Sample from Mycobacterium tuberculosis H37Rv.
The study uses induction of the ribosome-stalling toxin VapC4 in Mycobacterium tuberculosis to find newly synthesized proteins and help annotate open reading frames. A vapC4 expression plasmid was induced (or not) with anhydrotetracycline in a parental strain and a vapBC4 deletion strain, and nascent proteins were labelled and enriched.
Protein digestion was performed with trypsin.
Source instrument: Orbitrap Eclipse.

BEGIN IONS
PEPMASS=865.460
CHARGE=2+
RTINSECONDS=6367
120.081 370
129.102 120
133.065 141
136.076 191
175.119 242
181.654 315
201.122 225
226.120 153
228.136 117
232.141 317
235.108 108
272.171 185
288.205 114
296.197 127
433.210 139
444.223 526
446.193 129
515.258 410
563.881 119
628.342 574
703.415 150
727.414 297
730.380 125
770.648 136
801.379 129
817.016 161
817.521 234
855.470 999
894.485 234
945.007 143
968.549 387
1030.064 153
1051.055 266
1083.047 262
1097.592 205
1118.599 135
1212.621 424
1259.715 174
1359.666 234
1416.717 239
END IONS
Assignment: VTLGFDEIGAVLAPDGR
Confidence in the match: near certain, 99%
Modifications: none; Elemental formula: C77H124N20O25; Matched intensity: 58%; Bonds covered: 12 of 16; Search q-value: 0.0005; Taxon: Mycobacterium tuberculosis; Observed mass: 1728.905 Da; Termini: one end was not made by the enzyme
Peak assignments: 120.081 = imm(F); 175.119 = y1+; 201.122 = b2+; 228.136 = int(GAV); 232.141 = y2+; 296.197 = b3-H2O+; 433.210 = int(LGFD); 444.223 = y4+; 515.258 = y5+; 628.342 = y6+; 727.414 = y7+; 855.470 = y9+; 968.549 = y10+; 1097.592 = y11+; 1212.621 = y12+; 1416.717 = y14+